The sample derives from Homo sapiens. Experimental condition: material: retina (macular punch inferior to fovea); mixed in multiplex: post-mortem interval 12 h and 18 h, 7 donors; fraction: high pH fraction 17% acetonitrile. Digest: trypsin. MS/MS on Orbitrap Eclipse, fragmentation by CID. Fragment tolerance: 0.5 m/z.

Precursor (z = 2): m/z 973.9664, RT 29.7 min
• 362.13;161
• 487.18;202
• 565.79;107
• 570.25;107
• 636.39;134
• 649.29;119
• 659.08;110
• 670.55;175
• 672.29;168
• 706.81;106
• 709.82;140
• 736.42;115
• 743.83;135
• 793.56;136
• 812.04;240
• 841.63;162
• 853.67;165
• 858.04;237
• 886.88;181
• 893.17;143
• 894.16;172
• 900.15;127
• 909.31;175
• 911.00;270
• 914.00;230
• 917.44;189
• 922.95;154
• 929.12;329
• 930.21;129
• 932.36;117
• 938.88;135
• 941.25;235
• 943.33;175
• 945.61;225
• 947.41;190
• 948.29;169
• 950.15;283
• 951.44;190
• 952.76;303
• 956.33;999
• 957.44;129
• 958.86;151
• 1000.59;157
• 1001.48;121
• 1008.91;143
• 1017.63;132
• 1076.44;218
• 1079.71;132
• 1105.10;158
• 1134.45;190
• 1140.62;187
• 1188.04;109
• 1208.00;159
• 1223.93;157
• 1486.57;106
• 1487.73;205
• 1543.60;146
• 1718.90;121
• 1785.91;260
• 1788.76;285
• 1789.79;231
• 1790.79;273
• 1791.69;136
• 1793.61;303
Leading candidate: (+304.21)-GVC(+57.02)YSESQSSASQPR (0.90)
Error: +3.0 ppm
Share of listed intensity explained: 12%
Bond coverage: 5 of 14
Protein's organism: Homo sapiens
Measured neutral mass: 1945.918 Da
Order not shown by the fragments: C3-S5, S7-A11, S12-R15
Peak identities: [(1076.44, "y10"), (487.18, "y4"), (947.41, "y9"), (362.13, "b1"), (1000.59, "b6"), (793.56, "y14^2+"), (743.83, "y13^2+"), (1001.48, "b6 13C"), (1486.57, "y13")]